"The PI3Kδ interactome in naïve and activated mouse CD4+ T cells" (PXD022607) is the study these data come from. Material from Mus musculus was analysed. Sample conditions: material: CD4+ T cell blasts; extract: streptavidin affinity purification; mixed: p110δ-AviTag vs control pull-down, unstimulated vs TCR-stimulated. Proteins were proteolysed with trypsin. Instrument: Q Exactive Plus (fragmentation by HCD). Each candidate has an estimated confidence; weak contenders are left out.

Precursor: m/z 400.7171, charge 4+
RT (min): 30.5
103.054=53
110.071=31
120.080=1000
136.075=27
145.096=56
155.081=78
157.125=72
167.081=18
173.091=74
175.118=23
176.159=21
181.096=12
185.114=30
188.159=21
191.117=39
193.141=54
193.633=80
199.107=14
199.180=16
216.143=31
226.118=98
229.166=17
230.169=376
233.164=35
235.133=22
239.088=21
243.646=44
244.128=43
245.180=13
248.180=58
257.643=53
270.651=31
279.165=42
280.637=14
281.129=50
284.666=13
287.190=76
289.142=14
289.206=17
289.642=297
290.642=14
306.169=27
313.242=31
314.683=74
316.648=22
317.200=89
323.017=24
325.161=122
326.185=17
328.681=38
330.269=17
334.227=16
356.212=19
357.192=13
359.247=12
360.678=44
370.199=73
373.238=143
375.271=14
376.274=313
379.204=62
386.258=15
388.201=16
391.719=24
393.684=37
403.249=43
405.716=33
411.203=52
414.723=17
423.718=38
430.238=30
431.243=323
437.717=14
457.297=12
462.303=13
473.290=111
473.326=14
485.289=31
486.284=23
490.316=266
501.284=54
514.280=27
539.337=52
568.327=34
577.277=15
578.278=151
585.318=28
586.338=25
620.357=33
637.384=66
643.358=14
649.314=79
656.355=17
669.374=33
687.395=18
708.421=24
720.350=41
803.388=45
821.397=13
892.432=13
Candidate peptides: {"[+229.1629]-SNM[+15.9949]AATAAFNK[+229.1629]": "99%"}
Modifications: a TMT 6/10/11-plex tag on the N-terminus, oxidation on M3 and a TMT 6/10/11-plex tag on K11
Molecular formula: C63[13C]8H116N16[15N]2O21S
Matched intensity: 56%
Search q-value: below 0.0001
Order not shown by the fragments: none
Annotation: imm F 120.080, intact tag 230.169, b2 431.243, y1 376.274, y2 490.316, b3 578.278, y2-NH3 473.290, int(AAT-H2O) 226.118, b1 317.200, b4 649.314, int(AT-H2O) 155.081, int(AT) 173.091, y3 637.384, int(AT-CO) 145.096, b6-H2O 803.388, int(AAT) 244.128, a2 403.249, b5 720.350, y3-NH3 620.357, b4-CH4SO 585.318, b3-CH4SO 514.280, y4 708.421, b5-CH4SO 656.355, a1 289.206, b7 892.432, b6 821.397, y1-NH3 359.247